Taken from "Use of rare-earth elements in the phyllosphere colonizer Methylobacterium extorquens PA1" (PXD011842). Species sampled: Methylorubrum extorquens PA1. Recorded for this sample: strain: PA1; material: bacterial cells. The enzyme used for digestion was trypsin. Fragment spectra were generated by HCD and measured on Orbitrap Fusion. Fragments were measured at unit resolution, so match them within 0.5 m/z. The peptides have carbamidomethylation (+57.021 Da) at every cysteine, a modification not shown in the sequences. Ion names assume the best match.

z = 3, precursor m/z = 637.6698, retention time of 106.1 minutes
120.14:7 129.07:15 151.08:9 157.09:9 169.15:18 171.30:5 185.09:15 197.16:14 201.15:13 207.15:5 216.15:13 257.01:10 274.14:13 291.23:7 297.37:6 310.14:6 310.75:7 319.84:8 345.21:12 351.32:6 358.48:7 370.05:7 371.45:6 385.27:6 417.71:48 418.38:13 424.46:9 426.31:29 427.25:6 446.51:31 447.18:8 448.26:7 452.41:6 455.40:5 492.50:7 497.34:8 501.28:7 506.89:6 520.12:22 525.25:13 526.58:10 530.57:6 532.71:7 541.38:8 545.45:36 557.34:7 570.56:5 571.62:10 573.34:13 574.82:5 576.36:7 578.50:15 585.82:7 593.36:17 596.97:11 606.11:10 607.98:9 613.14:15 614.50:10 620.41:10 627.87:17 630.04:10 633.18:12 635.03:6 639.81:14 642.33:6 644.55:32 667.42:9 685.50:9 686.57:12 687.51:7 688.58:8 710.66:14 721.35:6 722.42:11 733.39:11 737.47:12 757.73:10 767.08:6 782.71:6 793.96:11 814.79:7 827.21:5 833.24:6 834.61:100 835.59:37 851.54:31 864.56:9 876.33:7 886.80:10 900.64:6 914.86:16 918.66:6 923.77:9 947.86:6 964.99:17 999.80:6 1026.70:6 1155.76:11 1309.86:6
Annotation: 291.23 (y3) | 525.25 (y5) | 319.84 (y6^2) | 834.61 (y8) | 417.71 (y8^2) | 947.86 (y9) | 593.36 (b5) | 722.42 (b6) | 851.54 (b7) | 216.15 (y2-H2O) | 620.41 (y6-H2O) | 576.36 (b5-NH3) | 737.47 (y7 or b13^2) | 120.14 (imm(F)) | 835.59 (y8 M+1)
Proposed sequence: MFSQVEELLPVISFGSK, probability 99%
Formula: C88H139N19O26S
Calculated mass: 1909.9859 Da
Error: +0.9 ppm
Explained intensity: 27%
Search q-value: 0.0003
Organism: Methylorubrum extorquens
Order not shown by the fragments: M1-V5, P10-V11, S13-F14, G15-K17